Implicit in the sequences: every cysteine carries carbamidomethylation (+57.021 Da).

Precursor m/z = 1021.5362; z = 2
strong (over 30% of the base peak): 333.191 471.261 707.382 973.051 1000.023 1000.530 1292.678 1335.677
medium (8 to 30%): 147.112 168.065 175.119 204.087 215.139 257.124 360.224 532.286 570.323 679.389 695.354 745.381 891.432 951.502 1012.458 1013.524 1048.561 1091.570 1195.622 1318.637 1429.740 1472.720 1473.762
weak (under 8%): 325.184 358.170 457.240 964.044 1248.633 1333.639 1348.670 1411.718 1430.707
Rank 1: ITQQVHPFPK[+43.0058]QYAQWK 0.70; alternatively another sequence or form 0.30
Measured neutral mass: 2041.058 Da
Interpreted peaks: b6 = 707.38, y2 = 333.19, b4 = 471.26, y10 = 1335.68, b9 = 1048.56, a6 = 679.39, y10-17 = 1318.64, b5 = 570.32, y4 = 532.29, b8 = 951.50, y5 = 695.35, y8 = 1091.57, b2 = 215.14, y1 = 147.11, y11 = 1472.72, internal-TQQV = 457.24, b3-18 = 325.18, internal-TQQ = 358.17

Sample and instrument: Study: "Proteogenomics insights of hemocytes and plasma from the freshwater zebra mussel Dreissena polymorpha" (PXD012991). The sample derives from Dreissena polymorpha. Proteins were proteolysed with trypsin. The experiment used Q Exactive as its mass spectrometer.